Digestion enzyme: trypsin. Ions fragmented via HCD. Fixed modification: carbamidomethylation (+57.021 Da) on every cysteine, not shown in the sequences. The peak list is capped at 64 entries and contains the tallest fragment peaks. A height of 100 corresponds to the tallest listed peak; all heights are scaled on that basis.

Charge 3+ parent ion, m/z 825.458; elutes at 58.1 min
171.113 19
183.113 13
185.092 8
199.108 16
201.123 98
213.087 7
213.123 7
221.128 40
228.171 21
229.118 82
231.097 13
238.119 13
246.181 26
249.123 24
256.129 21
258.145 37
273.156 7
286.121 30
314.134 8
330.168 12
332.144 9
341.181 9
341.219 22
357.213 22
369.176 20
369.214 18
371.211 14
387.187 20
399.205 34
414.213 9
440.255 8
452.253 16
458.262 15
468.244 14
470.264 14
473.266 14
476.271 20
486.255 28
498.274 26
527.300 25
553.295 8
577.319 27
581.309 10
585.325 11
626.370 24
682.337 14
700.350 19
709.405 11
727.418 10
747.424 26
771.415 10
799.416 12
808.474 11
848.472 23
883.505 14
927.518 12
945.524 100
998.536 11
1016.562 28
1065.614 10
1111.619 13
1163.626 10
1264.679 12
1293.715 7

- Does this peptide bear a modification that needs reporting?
  No, there is none to report.

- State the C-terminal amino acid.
  Lysine [K].

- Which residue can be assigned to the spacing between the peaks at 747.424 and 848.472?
  Here the gap is 101.048, a match for threonine (T) with its residue mass of 101.048.

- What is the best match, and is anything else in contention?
  1) VETGVVKPGMLVTFAPTGLTTEVK (0.98)

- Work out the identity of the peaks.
  * 945.524 = y9
* 201.123 = a2
* 229.118 = b2
* 221.128 = internal TF-CO
* 258.145 = internal TGV
* 399.205 = internal PGML
* 286.121 = internal PGM
* 486.255 = b5
* 1016.562 = y10
* 577.319 = y5
* 747.424 = y7
* 498.274 = internal PGMLV
* 246.181 = y2
* 249.123 = internal TF
* 848.472 = y8
* 357.213 = b7²⁺
* 228.171 = y2-H2O
* 256.129 = internal PTG
* 476.271 = y4
* 369.176 = b4-H2O
* 387.187 = b4
* 171.113 = internal GL
* 369.214 = internal PTGL
* 199.108 = internal PT
* 458.262 = y4-H2O
* 473.266 = y9²⁺
* 470.264 = internal PTGLT
* 468.244 = b5-H2O
* 231.097 = internal ET
* 238.119 = internal PTG-H2O
* 1111.619 = b11
* 1264.679 = y12
* 330.168 = b3
* 927.518 = y9-H2O
* 585.325 = b6
* 998.536 = b10
* 1163.626 = y11
* 414.213 = internal KPGM
* 332.144 = internal TTE
* 314.134 = internal TTE-H2O
* 213.087 = internal ET-H2O
* 1293.715 = b13-H2O

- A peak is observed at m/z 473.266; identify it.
  m/z 473.266, ion y9²⁺, the last 9 residues (PTGLTTEVK), charge 2+.

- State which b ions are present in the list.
  b2, b3, b4, b5, b6, b7, b10 and b11.